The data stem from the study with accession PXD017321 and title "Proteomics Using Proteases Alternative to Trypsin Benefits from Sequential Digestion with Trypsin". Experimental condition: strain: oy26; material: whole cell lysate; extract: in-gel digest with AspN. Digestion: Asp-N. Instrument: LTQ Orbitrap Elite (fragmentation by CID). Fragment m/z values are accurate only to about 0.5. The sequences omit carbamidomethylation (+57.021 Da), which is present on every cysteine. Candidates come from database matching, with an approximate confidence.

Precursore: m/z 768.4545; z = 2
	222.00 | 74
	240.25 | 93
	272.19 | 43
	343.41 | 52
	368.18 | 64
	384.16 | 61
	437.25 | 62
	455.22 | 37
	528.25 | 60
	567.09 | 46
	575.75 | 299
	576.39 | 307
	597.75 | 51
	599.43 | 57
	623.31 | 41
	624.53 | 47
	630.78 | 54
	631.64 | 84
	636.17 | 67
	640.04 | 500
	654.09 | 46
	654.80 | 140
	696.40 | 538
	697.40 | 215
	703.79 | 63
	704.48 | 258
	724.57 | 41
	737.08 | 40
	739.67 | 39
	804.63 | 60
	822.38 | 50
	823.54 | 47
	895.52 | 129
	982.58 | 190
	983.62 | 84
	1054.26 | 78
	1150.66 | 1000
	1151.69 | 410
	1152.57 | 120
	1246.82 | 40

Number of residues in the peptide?
Peptide length = 15 residues.

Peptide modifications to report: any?
Modifications to report: none.

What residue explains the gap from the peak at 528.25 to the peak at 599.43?
Measured gap 71.18 versus residue mass 71.04: a match to alanine (A).

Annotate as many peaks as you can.
y2 = 272.19; y5 = 528.25; y6 = 599.43; y7 = 696.40; y8²⁺ = 384.16; y9 = 895.52; y10 = 982.58; y12 = 1150.66; y12²⁺ = 575.75; y13²⁺ = 640.04; b2-H2O = 240.25; b3-H2O = 368.18; b6-H2O = 623.31; b8-H2O = 822.38; b13-H2O = 1246.82; a4 = 455.22; y7 M+1 = 697.40; y10 M+1 = 983.62; y12 M+1 = 1151.69

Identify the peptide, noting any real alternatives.
* EKKPASKAPAGKAPR 99%

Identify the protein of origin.
Histone H2B-alpha (htb1, P04913), residues 5 to 19.

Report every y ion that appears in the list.
y2, y5, y6, y7, y8, y9, y10, y12 and y13.

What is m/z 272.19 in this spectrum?
Assignment for m/z 272.19: y2, i.e. the last 2 residues (PR), charge 1+.